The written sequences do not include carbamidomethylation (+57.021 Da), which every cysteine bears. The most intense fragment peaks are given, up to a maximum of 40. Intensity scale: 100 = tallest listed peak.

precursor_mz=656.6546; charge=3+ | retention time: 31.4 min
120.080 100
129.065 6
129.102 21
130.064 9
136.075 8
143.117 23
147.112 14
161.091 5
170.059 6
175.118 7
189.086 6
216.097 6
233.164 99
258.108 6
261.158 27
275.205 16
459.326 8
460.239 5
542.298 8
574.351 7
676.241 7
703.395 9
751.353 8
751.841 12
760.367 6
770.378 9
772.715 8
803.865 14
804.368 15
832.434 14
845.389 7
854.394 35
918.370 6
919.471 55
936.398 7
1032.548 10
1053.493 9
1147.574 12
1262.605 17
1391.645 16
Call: FLTSQEDDISEEDAIKK
How sure: 0.99
Molecular formula: C84H134N20O34; Calculated mass: 1966.9371 Da; Precursor error: +2.5 ppm; Intensity explained: 85%; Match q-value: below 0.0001; Protein: Serrate RNA effector molecule homolog (srrt-1, Q966L5); Protein positions: 90-106; Protein's organism: Caenorhabditis elegans; Observed mass: 1966.942 Da
Assignments: 120.08 [immonium F]; 129.10 [y1-H2O]; 147.11 [y1]; 161.09 [internal TS-CO]; 189.09 [internal TS]; 216.10 [internal SQ]; 233.16 [a2]; 258.11 [internal QE]; 261.16 [b2]; 275.21 [y2]; 459.33 [y4]; 460.24 [y8 2+]; 574.35 [y5]; 703.40 [y6]; 751.35 [y13-H2O 2+]; 751.84 [y13-NH3 2+]; 760.37 [y13 2+]; 803.87 [y14 2+]; 804.37 [y14 2+ 13C]; 832.43 [y7]; 845.39 [y15-H2O 2+]; 854.39 [y15 2+]; 918.37 [b8-H2O]; 919.47 [y8]; 936.40 [b8]; 1032.55 [y9]; 1147.57 [y10]; 1262.61 [y11]; 1391.65 [y12]

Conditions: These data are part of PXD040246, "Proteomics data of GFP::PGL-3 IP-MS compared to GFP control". Sample: Caenorhabditis elegans. Sample details: material: embryos; treatment: heat stress (26 °C); extract: GFP-Trap immunoprecipitation. Cleavage enzyme: trypsin. The instrument was Orbitrap Exploris 480, and the fragmentation method was HCD.